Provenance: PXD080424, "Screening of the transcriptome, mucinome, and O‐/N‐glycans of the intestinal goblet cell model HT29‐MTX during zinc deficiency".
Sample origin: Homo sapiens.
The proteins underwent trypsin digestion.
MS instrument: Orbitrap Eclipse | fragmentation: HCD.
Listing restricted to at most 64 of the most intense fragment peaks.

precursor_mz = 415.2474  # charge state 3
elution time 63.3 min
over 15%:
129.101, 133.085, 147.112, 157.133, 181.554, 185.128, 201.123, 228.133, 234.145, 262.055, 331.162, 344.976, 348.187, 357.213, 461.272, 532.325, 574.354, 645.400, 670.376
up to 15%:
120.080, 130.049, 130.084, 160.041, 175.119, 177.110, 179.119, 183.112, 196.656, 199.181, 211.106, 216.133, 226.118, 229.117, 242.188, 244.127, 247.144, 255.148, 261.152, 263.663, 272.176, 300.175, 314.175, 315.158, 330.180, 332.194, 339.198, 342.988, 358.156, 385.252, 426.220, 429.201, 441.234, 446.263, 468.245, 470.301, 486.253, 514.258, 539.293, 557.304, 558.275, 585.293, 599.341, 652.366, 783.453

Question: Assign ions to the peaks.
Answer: y1-H2O (129.10); y1-NH3 (130.08); y1 (147.11); internal AL-CO (157.13); internal AL (185.13); internal DL-CO (201.12); y2-H2O (216.13); internal LN (228.13); internal DL (229.12); y2 (234.15); b2 (242.19); internal KD (244.13); b5^2 (300.18); y3-H2O (330.18); y3-NH3 (331.16); b3-H2O (339.20); y3 (348.19); b3 (357.21); internal DLEA (429.20); y4 (461.27); b4 (470.30); internal KDLE (486.25); y10-NH3^2 (557.30); y5 (574.35); b5 (599.34); y6 (645.40); b6-H2O (652.37); b6 (670.38); b7 (783.45)

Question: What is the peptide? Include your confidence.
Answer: LKDLEALLNSK
Estimated confidence: 99%

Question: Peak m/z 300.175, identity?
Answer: m/z 300.175 = b5^2; the first 5 residues (LKDLE), charge 2+.